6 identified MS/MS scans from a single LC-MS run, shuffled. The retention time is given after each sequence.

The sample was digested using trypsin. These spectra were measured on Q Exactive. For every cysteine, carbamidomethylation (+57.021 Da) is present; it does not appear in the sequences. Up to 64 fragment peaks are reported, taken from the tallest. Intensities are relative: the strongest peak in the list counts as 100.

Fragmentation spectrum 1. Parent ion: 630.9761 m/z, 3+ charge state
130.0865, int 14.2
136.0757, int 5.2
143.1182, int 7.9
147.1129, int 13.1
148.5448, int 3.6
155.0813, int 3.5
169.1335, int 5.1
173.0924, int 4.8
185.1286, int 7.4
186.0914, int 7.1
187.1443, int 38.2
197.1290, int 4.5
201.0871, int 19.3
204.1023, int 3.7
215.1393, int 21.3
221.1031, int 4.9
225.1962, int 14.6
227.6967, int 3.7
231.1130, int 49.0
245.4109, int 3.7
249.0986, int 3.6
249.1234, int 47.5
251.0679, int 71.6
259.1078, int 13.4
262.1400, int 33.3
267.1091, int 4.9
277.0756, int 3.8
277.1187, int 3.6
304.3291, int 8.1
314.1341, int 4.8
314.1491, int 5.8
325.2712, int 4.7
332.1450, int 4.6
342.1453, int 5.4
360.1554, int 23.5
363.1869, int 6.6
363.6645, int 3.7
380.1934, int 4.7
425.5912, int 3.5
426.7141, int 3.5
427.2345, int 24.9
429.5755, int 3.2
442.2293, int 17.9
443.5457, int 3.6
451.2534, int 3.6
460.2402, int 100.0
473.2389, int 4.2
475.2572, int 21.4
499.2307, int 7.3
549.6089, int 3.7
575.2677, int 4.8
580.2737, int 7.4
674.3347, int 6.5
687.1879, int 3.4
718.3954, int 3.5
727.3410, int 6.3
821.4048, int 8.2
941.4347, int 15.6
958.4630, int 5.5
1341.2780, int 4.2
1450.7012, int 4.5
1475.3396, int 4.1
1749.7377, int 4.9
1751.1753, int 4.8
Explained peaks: [(147.1129, "y(1)"), (262.1400, "y(2)"), (363.1869, "y(3)"), (460.2402, "y(4)"), (575.2677, "y(5)"), (674.3347, "y(6)"), (821.4048, "y(7)"), (958.4630, "y(8)"), (277.1187, "b(2)"), (130.0865, "y(1)-NH3"), (173.0924, "y(3)-H2O++"), (442.2293, "y(4)-H2O"), (941.4347, "y(8)-NH3"), (259.1078, "b(2)-H2O"), (360.1554, "b(3)-H2O"), (473.2389, "b(4)-H2O"), (249.1234, "a(2)"), (185.1286, "int. LA"), (187.1443, "int. TL-CO"), (197.1290, "int. TL-H2O"), (201.0871, "int. AE"), (215.1393, "int. TL"), (249.0986, "int. EH-H2O"), (267.1091, "int. EH"), (314.1341, "int. DPT"), (380.1934, "int. IEH"), (499.2307, "int. HFVD")]
Candidates:
1) EFTLAEIEHFVDPTDK	0.99
RT: 98.1 min

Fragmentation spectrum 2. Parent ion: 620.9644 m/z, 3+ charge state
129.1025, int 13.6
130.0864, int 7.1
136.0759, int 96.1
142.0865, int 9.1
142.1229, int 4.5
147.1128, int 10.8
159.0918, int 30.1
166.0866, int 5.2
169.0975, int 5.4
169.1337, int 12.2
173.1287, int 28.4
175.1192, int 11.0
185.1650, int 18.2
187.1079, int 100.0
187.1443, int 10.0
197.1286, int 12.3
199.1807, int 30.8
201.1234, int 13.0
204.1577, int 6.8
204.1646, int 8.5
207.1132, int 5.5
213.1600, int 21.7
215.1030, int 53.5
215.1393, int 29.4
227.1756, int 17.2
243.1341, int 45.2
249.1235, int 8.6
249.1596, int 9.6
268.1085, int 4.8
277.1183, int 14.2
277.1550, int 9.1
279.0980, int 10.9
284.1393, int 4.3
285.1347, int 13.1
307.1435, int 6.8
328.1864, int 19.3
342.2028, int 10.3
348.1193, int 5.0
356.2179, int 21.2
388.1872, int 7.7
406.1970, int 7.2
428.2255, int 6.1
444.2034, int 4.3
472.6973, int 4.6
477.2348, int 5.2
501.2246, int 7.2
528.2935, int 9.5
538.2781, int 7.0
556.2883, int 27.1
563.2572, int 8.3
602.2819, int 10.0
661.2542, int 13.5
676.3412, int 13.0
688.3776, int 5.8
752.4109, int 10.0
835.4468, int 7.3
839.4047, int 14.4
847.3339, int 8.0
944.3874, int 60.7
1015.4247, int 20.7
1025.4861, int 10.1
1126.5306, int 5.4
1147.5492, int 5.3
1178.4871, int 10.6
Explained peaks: [(147.1128, "y(1)"), (307.1435, "y(2)"), (444.2034, "y(3)"), (501.2246, "y(4)"), (661.2542, "y(5)"), (847.3339, "y(6)"), (944.3874, "y(7)"), (472.6973, "y(7)++"), (1015.4247, "y(8)"), (1178.4871, "y(9)"), (215.1030, "b(2)"), (328.1864, "b(3)"), (129.1025, "y(1)-H2O"), (130.0864, "y(1)-NH3"), (187.1079, "a(2)"), (169.0975, "int. AP"), (185.1650, "int. VL-CO"), (199.1807, "int. LI-CO"), (213.1600, "int. VL"), (215.1393, "int. IE-CO"), (227.1756, "int. LI"), (243.1341, "int. IE"), (249.1596, "int. LY-CO"), (277.1550, "int. LY"), (284.1393, "int. PW"), (356.2179, "int. LIE"), (388.1872, "int. ELY-H2O"), (406.1970, "int. ELY"), (477.2348, "int. ELYA"), (136.0759, "imm. Y"), (159.0918, "imm. W")]
Candidates:
1) DVLIELYAPWCGHCK	0.99
RT: 87.5 min

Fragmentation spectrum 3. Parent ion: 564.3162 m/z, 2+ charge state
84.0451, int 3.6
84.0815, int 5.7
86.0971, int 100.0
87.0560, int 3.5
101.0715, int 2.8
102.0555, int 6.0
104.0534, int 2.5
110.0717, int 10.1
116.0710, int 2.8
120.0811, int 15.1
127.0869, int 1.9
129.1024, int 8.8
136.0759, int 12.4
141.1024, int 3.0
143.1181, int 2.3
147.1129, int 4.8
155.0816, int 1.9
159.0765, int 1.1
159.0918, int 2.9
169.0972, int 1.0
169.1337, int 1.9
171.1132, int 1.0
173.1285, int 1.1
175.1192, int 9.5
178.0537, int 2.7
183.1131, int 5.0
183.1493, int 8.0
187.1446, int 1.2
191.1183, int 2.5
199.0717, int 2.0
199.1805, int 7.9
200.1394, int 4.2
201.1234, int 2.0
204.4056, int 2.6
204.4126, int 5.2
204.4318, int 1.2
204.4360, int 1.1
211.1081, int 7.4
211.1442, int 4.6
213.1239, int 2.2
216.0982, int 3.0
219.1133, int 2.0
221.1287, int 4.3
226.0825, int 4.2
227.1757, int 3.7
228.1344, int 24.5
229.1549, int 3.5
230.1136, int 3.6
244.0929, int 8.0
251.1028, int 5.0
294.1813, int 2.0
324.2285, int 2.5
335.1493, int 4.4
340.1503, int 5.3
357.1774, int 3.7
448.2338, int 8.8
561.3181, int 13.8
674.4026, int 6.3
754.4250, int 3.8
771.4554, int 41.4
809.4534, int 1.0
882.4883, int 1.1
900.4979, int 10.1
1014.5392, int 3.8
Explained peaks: [(175.1192, "y(1)"), (335.1493, "y(2)"), (448.2338, "y(3)"), (561.3181, "y(4)"), (674.4026, "y(5)"), (771.4554, "y(6)"), (900.4979, "y(7)"), (1014.5392, "y(8)"), (228.1344, "b(2)"), (357.1774, "b(3)"), (754.4250, "y(6)-NH3"), (882.4883, "y(7)-H2O"), (211.1081, "b(2)-NH3"), (340.1503, "b(3)-NH3"), (200.1394, "a(2)"), (183.1493, "int. PI-CO"), (199.1805, "int. IL-CO"), (211.1442, "int. PI"), (216.0982, "int. NE-CO"), (226.0825, "int. NE-H2O"), (227.1757, "int. IL"), (244.0929, "int. NE"), (324.2285, "int. PIL"), (84.0451, "imm. E-H2O"), (86.0971, "imm. L/I"), (87.0560, "imm. N"), (102.0555, "imm. E")]
Candidates:
1) INEPILLCR	0.99
RT: 62.9 min

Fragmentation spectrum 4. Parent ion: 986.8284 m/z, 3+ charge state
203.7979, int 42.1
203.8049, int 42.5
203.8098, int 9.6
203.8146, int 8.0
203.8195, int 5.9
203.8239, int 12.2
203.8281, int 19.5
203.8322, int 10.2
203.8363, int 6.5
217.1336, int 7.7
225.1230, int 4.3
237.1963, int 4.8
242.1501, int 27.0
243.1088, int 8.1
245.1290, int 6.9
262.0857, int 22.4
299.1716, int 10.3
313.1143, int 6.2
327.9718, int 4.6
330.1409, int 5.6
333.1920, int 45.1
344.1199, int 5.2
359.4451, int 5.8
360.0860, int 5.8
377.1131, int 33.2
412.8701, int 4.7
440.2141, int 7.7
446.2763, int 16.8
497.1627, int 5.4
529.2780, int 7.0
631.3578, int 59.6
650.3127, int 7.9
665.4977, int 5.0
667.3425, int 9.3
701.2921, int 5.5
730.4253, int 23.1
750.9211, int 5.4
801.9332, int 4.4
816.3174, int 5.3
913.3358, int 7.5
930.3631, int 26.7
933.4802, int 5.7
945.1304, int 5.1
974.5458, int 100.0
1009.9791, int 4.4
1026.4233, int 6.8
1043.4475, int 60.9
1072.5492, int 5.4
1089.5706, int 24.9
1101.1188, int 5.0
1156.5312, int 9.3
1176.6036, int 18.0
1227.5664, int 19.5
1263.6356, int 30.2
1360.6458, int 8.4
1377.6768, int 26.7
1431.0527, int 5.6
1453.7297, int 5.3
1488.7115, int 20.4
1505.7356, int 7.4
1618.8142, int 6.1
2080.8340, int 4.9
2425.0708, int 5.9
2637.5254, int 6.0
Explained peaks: [(333.1920, "y(2)"), (446.2763, "y(3)"), (631.3578, "y(5)"), (730.4253, "y(6)"), (974.5458, "y(8)"), (1089.5706, "y(9)"), (1176.6036, "y(10)"), (1263.6356, "y(11)"), (1377.6768, "y(12)"), (1505.7356, "y(13)"), (1618.8142, "y(14)"), (262.0857, "b(2)"), (377.1131, "b(3)"), (701.2921, "b(6)"), (816.3174, "b(7)"), (930.3631, "b(8)"), (1043.4475, "b(9)"), (1156.5312, "b(10)"), (1227.5664, "b(11)"), (1453.7297, "b(13)"), (1072.5492, "y(9)-NH3"), (1360.6458, "y(12)-NH3"), (1488.7115, "y(13)-NH3"), (313.1143, "b(3)-CH4SO"), (360.0860, "b(3)-NH3"), (913.3358, "b(8)-NH3"), (1026.4233, "b(9)-NH3"), (217.1336, "int. PF-CO"), (242.1501, "int. LQ"), (243.1088, "int. QN"), (245.1290, "int. PF"), (299.1716, "int. GQL"), (330.1409, "int. QNS"), (344.1199, "int. NDN"), (440.2141, "int. DPLN"), (529.2780, "int. PFVGQ"), (667.3425, "int. PLNDNI")]
Candidates:
1) NM(+15.99)DPLNDNIIALLQNSSDPFVGQLWK	0.99
RT: 120.5 min

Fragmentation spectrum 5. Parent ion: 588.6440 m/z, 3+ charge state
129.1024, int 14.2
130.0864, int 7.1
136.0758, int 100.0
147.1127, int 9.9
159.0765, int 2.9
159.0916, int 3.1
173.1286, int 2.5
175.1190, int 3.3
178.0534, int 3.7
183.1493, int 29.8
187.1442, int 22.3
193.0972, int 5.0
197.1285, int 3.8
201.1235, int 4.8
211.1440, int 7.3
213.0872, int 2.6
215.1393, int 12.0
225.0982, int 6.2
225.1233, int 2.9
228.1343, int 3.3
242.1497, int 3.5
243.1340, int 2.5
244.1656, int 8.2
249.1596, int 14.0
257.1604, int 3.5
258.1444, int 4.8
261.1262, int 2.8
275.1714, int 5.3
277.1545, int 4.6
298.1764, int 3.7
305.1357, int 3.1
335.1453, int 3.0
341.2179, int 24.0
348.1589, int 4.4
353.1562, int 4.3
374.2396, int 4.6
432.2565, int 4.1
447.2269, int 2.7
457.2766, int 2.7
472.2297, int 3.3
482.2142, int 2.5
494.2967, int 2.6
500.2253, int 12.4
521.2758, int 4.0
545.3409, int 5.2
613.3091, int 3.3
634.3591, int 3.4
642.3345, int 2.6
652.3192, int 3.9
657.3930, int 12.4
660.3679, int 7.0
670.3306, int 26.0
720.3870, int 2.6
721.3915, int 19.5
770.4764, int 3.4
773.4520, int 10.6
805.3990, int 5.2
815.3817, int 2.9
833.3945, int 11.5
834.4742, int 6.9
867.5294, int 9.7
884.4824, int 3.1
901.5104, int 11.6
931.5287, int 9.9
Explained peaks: [(147.1127, "y(1)"), (275.1714, "y(2)"), (374.2396, "y(3)"), (521.2758, "y(4)"), (634.3591, "y(5)"), (721.3915, "y(6)"), (834.4742, "y(7)"), (931.5287, "y(8)"), (225.0982, "b(2)"), (353.1562, "b(3)"), (500.2253, "b(4)"), (613.3091, "b(5)"), (670.3306, "b(6)"), (833.3945, "b(7)"), (129.1024, "y(1)-H2O"), (130.0864, "y(1)-NH3"), (257.1604, "y(2)-H2O"), (258.1444, "y(2)-NH3"), (457.2766, "y(4)-CH4SO"), (657.3930, "y(6)-CH4SO"), (770.4764, "y(7)-CH4SO"), (867.5294, "y(8)-CH4SO"), (335.1453, "b(3)-H2O"), (482.2142, "b(4)-H2O"), (652.3192, "b(6)-H2O"), (815.3817, "b(7)-H2O"), (472.2297, "a(4)"), (642.3345, "a(6)"), (805.3990, "a(7)"), (173.1286, "int. IS-CO"), (183.1493, "int. PI-CO"), (201.1235, "int. IS"), (211.1440, "int. PI"), (228.1343, "int. VQ"), (261.1262, "int. LM(+15.99)"), (298.1764, "int. PIS"), (348.1589, "int. SLM(+15.99)"), (447.2269, "int. SLM(+15.99)V"), (136.0758, "imm. Y")]
Candidates:
1) HSQFIGYPISLM(+15.99)VQK	0.99
RT: 71.2 min

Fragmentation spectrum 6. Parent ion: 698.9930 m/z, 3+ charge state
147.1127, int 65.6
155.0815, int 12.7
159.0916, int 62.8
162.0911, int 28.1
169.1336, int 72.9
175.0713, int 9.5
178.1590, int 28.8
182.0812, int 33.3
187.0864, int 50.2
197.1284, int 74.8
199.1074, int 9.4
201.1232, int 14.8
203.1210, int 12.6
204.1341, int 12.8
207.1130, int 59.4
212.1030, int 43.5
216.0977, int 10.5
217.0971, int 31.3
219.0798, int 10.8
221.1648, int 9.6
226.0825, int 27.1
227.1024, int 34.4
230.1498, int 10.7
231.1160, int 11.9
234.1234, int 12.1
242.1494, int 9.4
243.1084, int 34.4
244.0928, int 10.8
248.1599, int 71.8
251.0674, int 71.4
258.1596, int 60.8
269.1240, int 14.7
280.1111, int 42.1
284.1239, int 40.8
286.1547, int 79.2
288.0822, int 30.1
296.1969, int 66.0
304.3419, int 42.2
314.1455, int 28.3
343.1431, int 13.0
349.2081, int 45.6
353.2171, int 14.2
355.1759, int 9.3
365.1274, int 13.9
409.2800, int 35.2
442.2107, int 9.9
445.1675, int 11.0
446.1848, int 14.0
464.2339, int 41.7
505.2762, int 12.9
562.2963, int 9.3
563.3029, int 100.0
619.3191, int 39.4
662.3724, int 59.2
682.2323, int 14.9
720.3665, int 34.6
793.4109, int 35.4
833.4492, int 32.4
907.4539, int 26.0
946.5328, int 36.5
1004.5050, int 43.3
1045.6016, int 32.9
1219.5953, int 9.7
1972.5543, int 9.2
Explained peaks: [(147.1127, "y(1)"), (248.1599, "y(2)"), (349.2081, "y(3)"), (464.2339, "y(4)"), (563.3029, "y(5)"), (662.3724, "y(6)"), (793.4109, "y(7)"), (907.4539, "y(8)"), (1004.5050, "y(9)"), (1219.5953, "y(12)"), (286.1547, "b(2)"), (446.1848, "b(3)"), (230.1498, "y(2)-H2O"), (258.1596, "a(2)"), (216.0977, "int. GTG"), (269.1240, "int. GPN"), (284.1239, "int. GPE"), (343.1431, "int. PNM"), (365.1274, "int. CFG"), (442.2107, "int. PNMV"), (159.0916, "imm. W")]
Candidates:
1) VWCFGPEGTGPNMVVDTTK	0.99
RT: 79.0 min